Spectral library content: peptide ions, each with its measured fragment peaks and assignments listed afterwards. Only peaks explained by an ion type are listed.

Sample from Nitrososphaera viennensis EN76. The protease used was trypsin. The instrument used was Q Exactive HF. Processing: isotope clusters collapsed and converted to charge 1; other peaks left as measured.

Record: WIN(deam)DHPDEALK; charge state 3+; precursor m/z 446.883
110.0716:37 <immonium H>, 129.1024:30 <y1-18>, 130.0864:30 <y1-17>, 147.1128:38 <y1>
159.0918:68 <immonium W>, 260.1971:9 <y2>, 272.1758:38 <a2>, 331.2345:7 <y3>
342.1299:6 <internal-PDE>, 368.1195:14 <internal-N(deam)DH>, 413.1666:18 <internal-PDEA>, 460.2766:12 <y4>
481.2029:5 <internal-IN(deam)DH>, 526.2512:7 <internal-PDEAL>, 575.3030:9 <y5>, 672.3558:100 <y6>
809.4148:30 <y7>, 924.4415:20 <y8>, 991.3795:10 <b8-17>, 1021.4578:12 <y9-18>
1039.4698:55 <y9>, 1062.4183:6 <b9-17>, 1134.5469:5 <y10-18>, 1152.5544:22 <y10>
How sure: 99%